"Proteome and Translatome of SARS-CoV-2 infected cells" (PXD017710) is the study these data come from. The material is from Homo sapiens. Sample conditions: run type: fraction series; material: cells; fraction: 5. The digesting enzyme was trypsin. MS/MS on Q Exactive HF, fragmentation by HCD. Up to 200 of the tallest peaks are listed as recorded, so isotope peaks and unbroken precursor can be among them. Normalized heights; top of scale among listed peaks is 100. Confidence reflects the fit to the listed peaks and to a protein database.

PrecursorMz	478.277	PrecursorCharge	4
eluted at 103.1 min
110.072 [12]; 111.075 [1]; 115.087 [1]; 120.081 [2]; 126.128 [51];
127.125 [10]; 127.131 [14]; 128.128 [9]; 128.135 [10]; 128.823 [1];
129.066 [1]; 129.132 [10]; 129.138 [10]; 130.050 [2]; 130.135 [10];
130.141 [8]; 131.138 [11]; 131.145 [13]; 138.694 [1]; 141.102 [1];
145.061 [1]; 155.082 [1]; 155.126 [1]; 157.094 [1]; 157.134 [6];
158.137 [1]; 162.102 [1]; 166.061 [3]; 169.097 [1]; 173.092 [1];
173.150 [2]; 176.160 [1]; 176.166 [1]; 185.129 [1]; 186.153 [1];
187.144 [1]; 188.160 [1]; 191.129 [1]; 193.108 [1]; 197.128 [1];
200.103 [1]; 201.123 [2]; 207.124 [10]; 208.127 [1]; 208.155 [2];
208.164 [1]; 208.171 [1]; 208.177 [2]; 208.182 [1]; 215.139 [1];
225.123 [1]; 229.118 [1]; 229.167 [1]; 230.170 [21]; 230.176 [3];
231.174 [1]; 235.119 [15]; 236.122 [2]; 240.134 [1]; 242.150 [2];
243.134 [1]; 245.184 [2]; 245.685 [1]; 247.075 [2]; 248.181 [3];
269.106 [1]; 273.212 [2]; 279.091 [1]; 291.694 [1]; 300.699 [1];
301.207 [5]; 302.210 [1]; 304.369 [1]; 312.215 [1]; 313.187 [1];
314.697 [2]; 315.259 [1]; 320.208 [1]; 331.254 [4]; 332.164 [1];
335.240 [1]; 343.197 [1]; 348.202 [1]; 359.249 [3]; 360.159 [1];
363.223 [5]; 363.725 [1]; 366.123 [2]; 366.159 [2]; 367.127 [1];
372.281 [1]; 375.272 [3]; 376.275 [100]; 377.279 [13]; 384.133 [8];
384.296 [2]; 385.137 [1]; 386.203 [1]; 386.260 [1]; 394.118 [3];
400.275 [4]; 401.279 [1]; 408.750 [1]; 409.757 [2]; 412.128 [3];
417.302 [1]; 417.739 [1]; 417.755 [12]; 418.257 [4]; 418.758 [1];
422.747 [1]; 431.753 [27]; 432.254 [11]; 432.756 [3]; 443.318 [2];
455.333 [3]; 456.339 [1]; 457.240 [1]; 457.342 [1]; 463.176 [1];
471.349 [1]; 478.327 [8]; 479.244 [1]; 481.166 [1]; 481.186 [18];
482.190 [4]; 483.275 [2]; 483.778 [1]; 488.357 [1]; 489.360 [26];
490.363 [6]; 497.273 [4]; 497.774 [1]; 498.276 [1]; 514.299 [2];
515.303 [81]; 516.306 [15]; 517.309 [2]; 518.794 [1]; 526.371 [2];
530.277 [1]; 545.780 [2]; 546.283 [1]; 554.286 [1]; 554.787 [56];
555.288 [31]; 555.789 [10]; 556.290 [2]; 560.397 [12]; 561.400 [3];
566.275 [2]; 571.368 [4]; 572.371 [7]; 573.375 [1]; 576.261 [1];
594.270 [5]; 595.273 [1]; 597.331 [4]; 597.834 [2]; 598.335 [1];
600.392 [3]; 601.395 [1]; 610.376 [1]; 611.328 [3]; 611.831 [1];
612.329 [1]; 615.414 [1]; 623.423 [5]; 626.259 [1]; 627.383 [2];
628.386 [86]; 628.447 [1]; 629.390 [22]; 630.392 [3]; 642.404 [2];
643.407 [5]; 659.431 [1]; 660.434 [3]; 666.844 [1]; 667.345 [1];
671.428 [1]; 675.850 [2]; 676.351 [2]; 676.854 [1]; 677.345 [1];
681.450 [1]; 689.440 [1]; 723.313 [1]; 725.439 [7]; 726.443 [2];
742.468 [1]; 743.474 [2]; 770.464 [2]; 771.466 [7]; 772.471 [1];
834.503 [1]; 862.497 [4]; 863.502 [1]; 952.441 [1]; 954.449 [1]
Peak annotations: 110.072 [Imm-H]; 111.075 [Imm-H iso1]; 126.128 [reporter]; 127.125 [reporter]; 127.131 [reporter]; 128.128 [reporter]; 128.135 [reporter]; 129.132 [reporter]; 129.138 [reporter]; 130.135 [reporter]; 130.141 [reporter]; 131.138 [reporter]; 131.145 [reporter]; 157.134 [int AL-CO]; 158.137 [int AL-CO iso1]; 185.129 [int AL]; 201.123 [int DI-CO]; 207.124 [int PH-CO]; 208.127 [int PH-CO iso1]; 215.139 [int IE-CO]; 225.123 [int IE-H2O]; 229.118 [int DI]; 230.170 [cleaved tag]; 231.174 [cleaved tag iso1]; 235.119 [int PH]; 236.122 [int PH iso1]; 243.134 [int IE]; 245.184 [y2^2]; 245.685 [y2^2 iso1]; 247.075 [int MD]; 269.106 [int HM]; 273.212 [a1]; 301.207 [b1]; 302.210 [b1 iso1]; 348.202 [int IPH]; 359.249 [y1-NH3]; 360.159 [int MDI]; 366.159 [int PHM]; 372.281 [a2]; 376.275 [y1]; 377.279 [y1 iso1]; 384.133 [int HMD]; 385.137 [int HMD iso1]; 400.275 [b2]; 401.279 [b2 iso1]; 422.747 [b6-H2O^2]; 431.753 [b6^2]; 432.254 [b6^2 iso1]; 432.756 [b6^2 iso2]; 471.349 [y2-H2O]; 479.244 [int IPHM]; 481.186 [int PHMD]; 482.190 [int PHMD iso1]; 489.360 [y2]; 490.363 [y2 iso1]; 497.273 [b7^2]; 497.774 [b7^2 iso1]; 498.276 [b7^2 iso2]; 515.303 [b3]; 516.306 [b3 iso1]; 517.309 [b3 iso2]; 545.780 [b8-H2O^2]; 546.283 [b8-H2O^2 iso1]; 554.787 [b8^2]; 555.288 [b8^2 iso1]; 555.789 [b8^2 iso2]; 556.290 [b8^2 iso3]; 560.397 [y3]; 561.400 [y3 iso1]; 594.270 [int PHMDI]; 595.273 [int PHMDI iso1]; 600.392 [a4]; 601.395 [a4 iso1]; 610.376 [b4-H2O]; 611.328 [b9^2]; 611.831 [b9^2 iso1]; 612.329 [b9^2 iso2]; 628.386 [b4]; 629.390 [b4 iso1]; 630.392 [b4 iso2]; 666.844 [b10-H2O^2]; 667.345 [b10-H2O^2 iso1]; 671.428 [y4-H2O]; 675.850 [b10^2]; 676.351 [b10^2 iso1]; 676.854 [b10^2 iso2]; 689.440 [y4]; 723.313 [int PHMDIE]; 725.439 [b5]; 726.443 [b5 iso1]; 834.503 [a6]; 862.497 [b6]; 863.502 [b6 iso1]
Possible identities: {"(+229.16)-AVDIPHMDIEALK(+229.16)": "99%"}
Modified residues: a TMT 6/10/11-plex tag on the N-terminus and a TMT 6/10/11-plex tag on K13; Monoisotopic mass: 1909.0749 Da; Intensity explained: 82%; Backbone bonds with an ion: 12 of 12; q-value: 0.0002; From protein: Large ribosomal subunit protein uL1 (RPL10A, P62906); Location: 79-91; Organism: Homo sapiens